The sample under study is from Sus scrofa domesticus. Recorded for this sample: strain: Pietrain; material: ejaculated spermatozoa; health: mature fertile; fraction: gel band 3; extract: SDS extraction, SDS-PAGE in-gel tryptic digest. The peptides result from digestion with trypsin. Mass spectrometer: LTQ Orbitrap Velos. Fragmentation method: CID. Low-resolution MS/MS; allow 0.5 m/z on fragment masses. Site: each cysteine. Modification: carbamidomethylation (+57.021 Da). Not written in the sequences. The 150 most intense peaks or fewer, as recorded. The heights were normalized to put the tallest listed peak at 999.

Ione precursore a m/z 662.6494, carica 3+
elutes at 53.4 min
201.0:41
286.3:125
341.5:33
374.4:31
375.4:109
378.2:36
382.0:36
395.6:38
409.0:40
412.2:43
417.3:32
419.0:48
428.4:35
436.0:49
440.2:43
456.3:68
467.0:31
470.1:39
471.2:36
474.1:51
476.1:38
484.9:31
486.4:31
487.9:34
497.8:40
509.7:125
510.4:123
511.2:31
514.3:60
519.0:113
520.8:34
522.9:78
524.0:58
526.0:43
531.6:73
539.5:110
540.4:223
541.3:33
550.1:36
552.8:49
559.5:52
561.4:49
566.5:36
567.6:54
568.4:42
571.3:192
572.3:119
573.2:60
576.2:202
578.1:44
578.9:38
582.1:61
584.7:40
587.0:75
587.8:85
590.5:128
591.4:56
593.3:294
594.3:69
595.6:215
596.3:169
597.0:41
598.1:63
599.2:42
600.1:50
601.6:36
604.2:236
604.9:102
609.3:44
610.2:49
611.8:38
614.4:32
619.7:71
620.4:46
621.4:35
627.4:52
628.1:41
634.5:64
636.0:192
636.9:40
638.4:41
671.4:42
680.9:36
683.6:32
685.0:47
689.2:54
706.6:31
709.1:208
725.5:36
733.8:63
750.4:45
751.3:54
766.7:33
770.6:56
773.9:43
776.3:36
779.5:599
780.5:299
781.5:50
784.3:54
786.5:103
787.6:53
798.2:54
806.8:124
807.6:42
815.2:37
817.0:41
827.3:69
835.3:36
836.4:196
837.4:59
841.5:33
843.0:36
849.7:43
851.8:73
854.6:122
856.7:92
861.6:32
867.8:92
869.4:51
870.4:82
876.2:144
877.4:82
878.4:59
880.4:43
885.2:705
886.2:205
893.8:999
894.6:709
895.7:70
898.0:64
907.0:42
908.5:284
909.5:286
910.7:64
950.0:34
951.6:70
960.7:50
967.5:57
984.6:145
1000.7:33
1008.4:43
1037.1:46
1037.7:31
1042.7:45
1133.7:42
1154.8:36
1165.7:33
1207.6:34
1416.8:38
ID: SITKENYNQEWW[Dioxidation]SLR (more likely than not, 75%); alternatively SITKENYNQEW[Dioxidation]WSLR (less likely, 15%)
These differ only in where the modification sits.
Neutral mass: 1984.926 Da
Peak assignments (best match): y3 at 375.4, y4 at 593.3, y5 at 779.5, y6 at 908.5, y7²⁺ at 519.0, y13²⁺ at 893.8, b7 at 836.4, b10 at 1207.6, b10²⁺ at 604.2, b12²⁺ at 806.8, b10-H2O²⁺ at 595.6, y8²⁺ or y4-NH3 at 576.2, y4 M+1 at 594.3, y5 M+1 at 780.5, b7 M+1 at 837.4